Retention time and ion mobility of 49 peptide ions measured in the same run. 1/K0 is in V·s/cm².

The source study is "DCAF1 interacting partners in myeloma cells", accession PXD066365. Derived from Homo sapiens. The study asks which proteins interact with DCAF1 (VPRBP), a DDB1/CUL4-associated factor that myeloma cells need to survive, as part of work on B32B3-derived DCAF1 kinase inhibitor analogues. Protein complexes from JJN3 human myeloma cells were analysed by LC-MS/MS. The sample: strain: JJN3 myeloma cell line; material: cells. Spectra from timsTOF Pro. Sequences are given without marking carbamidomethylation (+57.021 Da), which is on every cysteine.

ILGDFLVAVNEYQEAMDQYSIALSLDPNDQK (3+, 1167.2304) RT 118.5 min; 1/K0 = 1.106
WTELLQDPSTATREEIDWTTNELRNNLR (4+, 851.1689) RT 106.2 min; 1/K0 = 1.047
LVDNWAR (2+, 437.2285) RT 46.3 min; 1/K0 = 0.773
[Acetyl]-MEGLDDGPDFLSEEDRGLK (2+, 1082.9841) RT 98.2 min; 1/K0 = 1.195
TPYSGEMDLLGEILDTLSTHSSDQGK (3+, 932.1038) RT 115.2 min; 1/K0 = 1.000
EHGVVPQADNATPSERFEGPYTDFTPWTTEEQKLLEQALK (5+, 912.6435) RT 106.3 min; 1/K0 = 1.040
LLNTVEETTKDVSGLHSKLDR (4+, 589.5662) RT 68.8 min; 1/K0 = 0.868
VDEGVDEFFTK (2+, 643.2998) RT 77.2 min; 1/K0 = 0.911
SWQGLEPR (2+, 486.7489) RT 52.2 min; 1/K0 = 0.810
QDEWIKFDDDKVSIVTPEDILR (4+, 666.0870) RT 100.8 min; 1/K0 = 0.921
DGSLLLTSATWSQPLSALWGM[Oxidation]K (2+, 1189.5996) RT 113.9 min; 1/K0 = 1.291
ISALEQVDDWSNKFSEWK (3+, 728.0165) RT 99.3 min; 1/K0 = 0.866
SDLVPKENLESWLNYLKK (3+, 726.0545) RT 97.9 min; 1/K0 = 0.962
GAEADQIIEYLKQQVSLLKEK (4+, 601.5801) RT 106.5 min; 1/K0 = 0.856
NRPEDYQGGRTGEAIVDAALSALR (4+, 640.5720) RT 96.8 min; 1/K0 = 0.898
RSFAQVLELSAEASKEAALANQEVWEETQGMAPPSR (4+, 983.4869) RT 107.3 min; 1/K0 = 1.143
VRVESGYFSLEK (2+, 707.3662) RT 61.6 min; 1/K0 = 0.975
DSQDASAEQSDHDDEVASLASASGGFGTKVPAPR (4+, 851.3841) RT 78.3 min; 1/K0 = 1.052
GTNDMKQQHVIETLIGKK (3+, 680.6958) RT 56.9 min; 1/K0 = 0.911
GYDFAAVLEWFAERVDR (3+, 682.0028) RT 115.7 min; 1/K0 = 0.930
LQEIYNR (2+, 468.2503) RT 39.4 min; 1/K0 = 0.799
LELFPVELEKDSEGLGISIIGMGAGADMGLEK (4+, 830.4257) RT 114.3 min; 1/K0 = 1.035
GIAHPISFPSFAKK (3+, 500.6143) RT 63.8 min; 1/K0 = 0.797
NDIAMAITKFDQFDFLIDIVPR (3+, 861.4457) RT 117.0 min; 1/K0 = 1.081
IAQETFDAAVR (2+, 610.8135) RT 54.7 min; 1/K0 = 0.870
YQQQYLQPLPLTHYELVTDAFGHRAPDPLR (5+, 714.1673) RT 97.2 min; 1/K0 = 0.951
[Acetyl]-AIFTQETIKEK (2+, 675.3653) RT 51.7 min; 1/K0 = 0.973
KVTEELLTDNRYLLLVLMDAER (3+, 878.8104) RT 107.3 min; 1/K0 = 1.009
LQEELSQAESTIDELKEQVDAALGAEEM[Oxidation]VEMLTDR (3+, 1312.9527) RT 116.5 min; 1/K0 = 1.169
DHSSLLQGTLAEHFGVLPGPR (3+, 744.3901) RT 92.3 min; 1/K0 = 1.009
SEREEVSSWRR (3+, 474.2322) RT 32.1 min; 1/K0 = 0.778
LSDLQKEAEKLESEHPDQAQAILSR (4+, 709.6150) RT 81.8 min; 1/K0 = 0.892
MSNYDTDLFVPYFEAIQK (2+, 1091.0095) RT 107.6 min; 1/K0 = 1.206
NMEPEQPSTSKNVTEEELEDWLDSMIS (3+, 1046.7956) RT 114.2 min; 1/K0 = 1.025
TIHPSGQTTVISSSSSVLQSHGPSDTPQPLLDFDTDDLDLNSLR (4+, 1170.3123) RT 101.6 min; 1/K0 = 1.090
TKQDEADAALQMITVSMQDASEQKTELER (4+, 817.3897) RT 99.1 min; 1/K0 = 1.000
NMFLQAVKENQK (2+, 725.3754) RT 54.4 min; 1/K0 = 1.020
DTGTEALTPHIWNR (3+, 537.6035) RT 70.8 min; 1/K0 = 0.831
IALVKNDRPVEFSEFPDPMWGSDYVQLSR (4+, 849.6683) RT 100.4 min; 1/K0 = 0.931
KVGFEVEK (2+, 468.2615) RT 34.4 min; 1/K0 = 0.810
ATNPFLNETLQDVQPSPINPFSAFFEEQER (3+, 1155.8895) RT 114.5 min; 1/K0 = 1.077
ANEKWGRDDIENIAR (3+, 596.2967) RT 54.0 min; 1/K0 = 0.828
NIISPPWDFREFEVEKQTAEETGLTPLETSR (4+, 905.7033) RT 102.5 min; 1/K0 = 1.067
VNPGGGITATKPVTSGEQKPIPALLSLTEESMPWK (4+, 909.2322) RT 101.9 min; 1/K0 = 0.982
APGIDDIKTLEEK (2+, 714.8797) RT 64.7 min; 1/K0 = 1.016
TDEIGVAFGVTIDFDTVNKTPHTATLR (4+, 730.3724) RT 128.0 min; 1/K0 = 0.962
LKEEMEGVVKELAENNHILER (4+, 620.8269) RT 87.7 min; 1/K0 = 0.850
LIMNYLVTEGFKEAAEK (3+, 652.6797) RT 94.1 min; 1/K0 = 0.909
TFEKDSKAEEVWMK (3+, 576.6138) RT 50.6 min; 1/K0 = 0.834